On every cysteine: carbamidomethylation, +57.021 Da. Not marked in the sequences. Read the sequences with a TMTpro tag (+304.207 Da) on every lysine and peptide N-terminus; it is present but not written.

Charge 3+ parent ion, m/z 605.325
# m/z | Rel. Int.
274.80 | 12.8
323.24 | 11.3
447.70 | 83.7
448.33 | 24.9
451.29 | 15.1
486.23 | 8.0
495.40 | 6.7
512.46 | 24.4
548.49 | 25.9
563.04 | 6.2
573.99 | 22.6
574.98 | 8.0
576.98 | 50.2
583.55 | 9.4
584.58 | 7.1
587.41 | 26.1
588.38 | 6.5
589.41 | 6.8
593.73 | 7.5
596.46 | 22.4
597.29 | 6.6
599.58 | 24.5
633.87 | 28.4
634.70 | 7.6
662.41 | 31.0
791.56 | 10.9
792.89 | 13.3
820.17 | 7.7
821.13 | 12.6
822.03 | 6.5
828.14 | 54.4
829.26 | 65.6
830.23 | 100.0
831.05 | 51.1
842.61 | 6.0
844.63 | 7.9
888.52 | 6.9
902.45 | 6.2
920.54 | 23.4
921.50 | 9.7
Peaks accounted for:
  451.29 y1
  548.49 y2
  274.80 y2 2+
  662.41 y4
  791.56 y5
  920.54 y6
  447.70 b6 2+
  512.46 b7 2+
  576.98 b8 2+
  633.87 b10 2+
  902.45 y6-H2O
  587.41 b3-H2O or y3-H2O
  596.46 b9-H2O 2+ or y9-H2O 2+
  599.58 precursor-H2O 3+
  921.50 y6 iso1
Match: RGSSSDEEGGPK
ID confidence: high, 90%
Molecular formula: C62[13C]14H126N18[15N]4O28
Calculated mass: 1812.9463 Da
Matched intensity: 46%
Backbone bonds with an ion: 5 of 11
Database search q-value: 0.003
Observed mass: 1812.953 Da
Order taken from the database: R1-D6

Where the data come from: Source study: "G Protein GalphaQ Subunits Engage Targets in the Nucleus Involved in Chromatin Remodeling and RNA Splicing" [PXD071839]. The origin of the sample is Homo sapiens. Digestion enzyme: trypsin. The peptide ions were fragmented by CID; the mass spectrometer was Orbitrap Fusion. Fragments were measured at unit resolution, so match them within 0.5 m/z.